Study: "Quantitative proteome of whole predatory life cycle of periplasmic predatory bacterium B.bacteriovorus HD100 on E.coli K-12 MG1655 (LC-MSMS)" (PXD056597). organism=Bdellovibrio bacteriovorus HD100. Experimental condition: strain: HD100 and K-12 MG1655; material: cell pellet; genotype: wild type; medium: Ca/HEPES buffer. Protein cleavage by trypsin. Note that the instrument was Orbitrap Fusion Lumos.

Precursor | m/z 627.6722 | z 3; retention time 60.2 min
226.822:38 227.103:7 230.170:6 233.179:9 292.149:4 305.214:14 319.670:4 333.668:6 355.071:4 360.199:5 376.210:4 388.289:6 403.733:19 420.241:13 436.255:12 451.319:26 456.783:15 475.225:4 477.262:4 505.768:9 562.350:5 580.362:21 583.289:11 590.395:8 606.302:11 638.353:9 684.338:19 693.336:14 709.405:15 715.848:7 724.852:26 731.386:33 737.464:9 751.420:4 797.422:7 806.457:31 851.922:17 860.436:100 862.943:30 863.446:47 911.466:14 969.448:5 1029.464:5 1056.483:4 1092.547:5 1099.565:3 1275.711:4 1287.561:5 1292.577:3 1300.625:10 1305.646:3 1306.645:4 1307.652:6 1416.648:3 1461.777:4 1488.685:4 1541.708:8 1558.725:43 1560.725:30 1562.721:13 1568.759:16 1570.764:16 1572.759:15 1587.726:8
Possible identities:
* [TMTpro]-DGESFESAFRK[TMTpro] (99%)
Modified residues: a TMTpro tag on the N-terminus and a TMTpro tag on K11 | Chemical formula: C71[13C]14H131N17[15N]4O26 | Calculated monoisotopic mass: 1879.9925 Da | Explained intensity: 21% | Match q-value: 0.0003 | Source protein: Small ribosomal subunit protein bS21 (rpsU, Q6MR60) | Position in protein: 8-18 | Species: Bdellovibrio bacteriovorus | Measured neutral mass: 1879.995 Da | Stretches of unproven order: F5-E6, A8-R10
Fragment annotation: y1 (451.319); y5^2 (456.783); y8 (1275.711); y8^2 (638.353); y10 (1461.777); y10^2 (731.386); b1 (420.241); b2 (477.262); b3 (606.302); b4 (693.336); b6 (969.448); b7 (1056.483); b10^2 (715.848); y2-NH3 (590.395); y3-NH3 (737.464); intact tag (305.214)